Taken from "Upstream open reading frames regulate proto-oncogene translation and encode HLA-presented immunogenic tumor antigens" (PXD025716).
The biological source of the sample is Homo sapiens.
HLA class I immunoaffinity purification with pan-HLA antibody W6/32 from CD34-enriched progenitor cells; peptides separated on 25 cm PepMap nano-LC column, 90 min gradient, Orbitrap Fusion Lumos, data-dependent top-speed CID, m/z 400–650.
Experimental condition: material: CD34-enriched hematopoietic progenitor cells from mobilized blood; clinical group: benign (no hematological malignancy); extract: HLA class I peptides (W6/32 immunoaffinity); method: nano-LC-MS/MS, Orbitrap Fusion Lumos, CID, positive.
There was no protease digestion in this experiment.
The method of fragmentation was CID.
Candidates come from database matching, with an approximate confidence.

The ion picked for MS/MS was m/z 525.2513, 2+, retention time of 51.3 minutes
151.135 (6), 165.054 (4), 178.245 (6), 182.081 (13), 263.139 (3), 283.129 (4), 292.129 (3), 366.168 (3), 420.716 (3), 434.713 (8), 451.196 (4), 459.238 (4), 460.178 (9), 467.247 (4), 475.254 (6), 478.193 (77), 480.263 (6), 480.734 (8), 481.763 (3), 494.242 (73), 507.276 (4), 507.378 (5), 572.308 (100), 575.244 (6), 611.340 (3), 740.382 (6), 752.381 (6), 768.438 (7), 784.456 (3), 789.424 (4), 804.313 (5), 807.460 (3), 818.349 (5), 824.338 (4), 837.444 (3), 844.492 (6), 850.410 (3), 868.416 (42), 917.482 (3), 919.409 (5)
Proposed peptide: EGYQPPPVY, probability 0.90
PTMs: none
Elemental formula: C50H68N10O15
Calculated mass: 1048.4866 Da
Precursor error: +1.4 ppm
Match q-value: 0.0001
Ions assigned: y1 182.081; y2-H2O 263.139; YQ internal 292.129; b4-H2O 460.178; y4 475.254; b4 478.193; y5 572.308; b5 575.244; b8-H2O 850.410; b8 868.416